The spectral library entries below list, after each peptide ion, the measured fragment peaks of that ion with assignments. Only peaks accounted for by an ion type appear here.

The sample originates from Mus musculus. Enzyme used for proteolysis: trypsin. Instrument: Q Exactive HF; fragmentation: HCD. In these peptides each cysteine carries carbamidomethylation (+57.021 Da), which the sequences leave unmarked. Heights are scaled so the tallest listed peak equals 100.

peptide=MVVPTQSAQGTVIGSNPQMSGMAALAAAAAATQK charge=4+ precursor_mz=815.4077
* 129.1018 7 y1-H2O
* 143.0813 9 int(AA)
* 147.1116 12 y1
* 157.1331 7 int(AL-CO)
* 171.1117 6 int(IG)
* 185.1277 11 int(AL)
* 198.1230 6 int(PQ-CO)
* 203.1204 59 a2
* 214.1170 11 int(AAA)
* 226.1174 29 int(PQ)
* 230.1123 9 int(TQ)
* 231.1152 100 b2
* 256.1642 7 int(AAL)
* 257.1603 8 y2-H2O
* 258.1431 13 y2-NH3
* 275.1706 11 y2
* 285.1563 10 int(AAAA)
* 309.1542 6 int(PTQ-H2O)
* 315.1649 6 int(AAAT)
* 327.1644 12 int(PTQ)
* 330.1837 40 b3
* 357.1560 10 int(PQM)
* 372.1863 6 int(IGSN)
* 376.2159 28 y3
* 429.2418 6 y4-H2O
* 447.2539 22 y4
* 518.2936 29 y5
* 589.3274 37 y6
* 613.2922 15 int(PTQSAQ)
* 656.3391 8 b6
* 660.3644 47 y7
* 731.4016 50 y8
* 743.3650 7 b7
* 802.4377 55 y9
* 844.9256 11 y18²⁺
* 915.5247 21 y10
* 942.4661 6 b9
* 986.5596 16 y11
* 999.4740 7 b10
* 1057.6084 12 y12
* 1082.5304 16 b11-H2O
* 1100.5221 12 b11
* 1181.5885 10 b12-H2O
* 1199.5930 13 b12
* 1245.6583 11 y14
* 1332.6989 12 y15
* 1463.7188 7 y16
ID confidence: high, 99%

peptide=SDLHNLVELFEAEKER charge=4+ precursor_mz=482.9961
* 120.0806 100 imm. F
* 175.0705 11 a2
* 175.1184 40 y1
* 200.1388 4 int(NL-CO)
* 201.1224 12 int(DL-CO)
* 203.0652 9 b2
* 215.1383 58 int(EL-CO)
* 223.1542 3 int(LH-CO)
* 225.1222 5 int(EL-H2O)
* 228.1330 4 int(NL)
* 229.1168 10 int(DL)
* 233.1625 12 int(LF-CO)
* 243.1329 23 int(EL)
* 249.1241 17 int(FE-CO)
* 251.1493 15 int(LH)
* 252.1076 9 int(HN)
* 261.1586 4 int(LF)
* 277.1155 20 int(FE)
* 304.1604 9 y2
* 316.6705 4 y5²⁺
* 365.1925 16 int(LHN)
* 372.1861 17 y6-H2O²⁺
* 425.2143 5 a4
* 432.2531 21 y3
* 453.2071 13 b4
* 454.7260 24 b8²⁺
* 511.2686 4 b9²⁺
* 561.2947 16 y4
* 566.7832 9 y9-H2O²⁺
* 567.2494 33 b5
* 575.7863 4 y9²⁺
* 632.3342 56 y5
* 652.3397 8 a6
* 680.3300 32 b6
* 743.3655 5 y6-H2O
* 761.3769 50 y6
* 908.4460 43 b8
ID confidence: high, 99%

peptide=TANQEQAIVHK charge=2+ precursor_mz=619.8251
* 129.1020 100 y1-H2O
* 130.0861 53 y1-NH3
* 145.0967 78 a2
* 147.1123 67 y1
* 173.0914 46 b2
* 266.1602 41 y2-H2O
* 284.1705 76 y2
* 287.1318 13 b3
* 383.2398 32 y3
* 496.3224 20 y4
* 567.3607 25 y5
* 678.3900 17 y6-NH3
* 695.4204 23 y6
* 806.4431 17 y7-H2O
* 824.4584 37 y7
* 935.4785 14 y8-NH3
* 1066.5552 16 y9
ID confidence: high, 99%

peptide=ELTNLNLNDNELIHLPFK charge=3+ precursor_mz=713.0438
* 120.0805 57 imm. F
* 129.1019 27 y1-H2O
* 130.0858 17 y1-NH3
* 147.1122 34 y1
* 198.0866 11 int(TN-H2O)
* 200.1382 47 int(NL-CO)
* 215.1381 100 a2
* 216.0967 42 int(TN)
* 217.1326 15 int(PF-CO)
* 225.1223 20 b2-H2O
* 228.1330 40 int(NL)
* 243.1329 22 b2
* 245.1272 12 int(PF)
* 251.1499 14 int(IH)
* 294.1805 17 y2
* 326.1690 16 b3-H2O
* 329.1812 9 int(LTN)
* 357.1728 8 int(NEL)
* 364.2332 11 int(LIH)
* 391.2324 85 y3
* 440.2110 8 b4-H2O
* 504.3184 20 y4
* 553.2930 8 b5-H2O
* 641.3745 21 y5
* 670.3519 8 y11²⁺
* 754.4542 12 y6
* 867.5382 9 y7
* 1110.6222 7 y9
* 1225.6472 8 y10
* 1339.6786 16 y11
ID confidence: high, 99%